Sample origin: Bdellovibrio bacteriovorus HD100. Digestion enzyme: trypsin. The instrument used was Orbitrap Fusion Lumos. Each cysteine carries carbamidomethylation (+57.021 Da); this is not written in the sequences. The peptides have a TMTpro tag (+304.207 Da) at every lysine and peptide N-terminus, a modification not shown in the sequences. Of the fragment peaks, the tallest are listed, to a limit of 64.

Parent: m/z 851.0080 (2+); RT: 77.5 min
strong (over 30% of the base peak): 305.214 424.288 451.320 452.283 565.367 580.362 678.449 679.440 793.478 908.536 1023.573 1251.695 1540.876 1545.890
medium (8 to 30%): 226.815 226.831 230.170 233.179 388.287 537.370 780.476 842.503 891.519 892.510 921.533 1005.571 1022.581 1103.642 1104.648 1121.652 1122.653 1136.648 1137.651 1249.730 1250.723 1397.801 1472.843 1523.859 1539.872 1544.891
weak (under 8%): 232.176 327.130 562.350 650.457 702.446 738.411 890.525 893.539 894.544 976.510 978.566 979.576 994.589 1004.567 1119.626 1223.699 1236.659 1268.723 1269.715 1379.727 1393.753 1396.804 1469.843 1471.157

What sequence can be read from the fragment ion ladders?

The precursor is at m/z 851.0080, its charge is 2+, and its neutral mass is 1700.001 Da.

Stepping through the y ions from the C-terminus, beginning from water plus a proton (19.018):
y1 451.320: +432.302 = K(+304.21)
y2 580.362: +129.042 = E
y4 780.476: +200.114 = maybe L/I + S, or T + V; order not shown
y5 908.536: +128.060 = Q
y6 1023.573: +115.037 = D
y7 1136.648: +113.075 = L/I
y8 1249.730: +113.082 = L/I
From the final y ion to the full peptide (MH+): 451.28 = F with the terminal +304.21

b series from the N-terminal end, starting value H+ (1.007):
b1 452.283: +451.276 = F with the terminal +304.21
b2 565.367: +113.084 = L/I
b3 678.449: +113.082 = L/I
b4 793.478: +115.029 = D
b5 921.533: +128.055 = Q
b6 1022.581: +101.048 = T
b7 1121.652: +99.071 = V
Gap from the last b ion to MH+ - H2O: 561.35 = maybe E + K(+304.21); order not shown

The sequence assigned to this spectrum is FLLDQTVEK, and its computed mass is 1700.001 Da. The mass differences alone cannot distinguish L from I.

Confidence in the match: 99%
Annotation: [(305.214, "cleaved tag"), (424.288, "a1"), (451.320, "y1"), (452.283, "b1"), (537.370, "a2"), (562.350, "y2-H2O"), (565.367, "b2"), (580.362, "y2"), (650.457, "a3"), (678.449, "b3"), (780.476, "y4"), (793.478, "b4"), (890.525, "y5-H2O"), (891.519, "y5-NH3"), (893.539, "a5"), (894.544, "a5 13C"), (908.536, "y5"), (921.533, "b5"), (994.589, "a6"), (1004.567, "b6-H2O"), (1022.581, "b6"), (1023.573, "y6"), (1103.642, "b7-H2O"), (1104.648, "b7-H2O 13C"), (1119.626, "y7-NH3"), (1121.652, "b7"), (1122.653, "b7 13C"), (1136.648, "y7"), (1137.651, "y7 13C"), (1249.730, "y8")]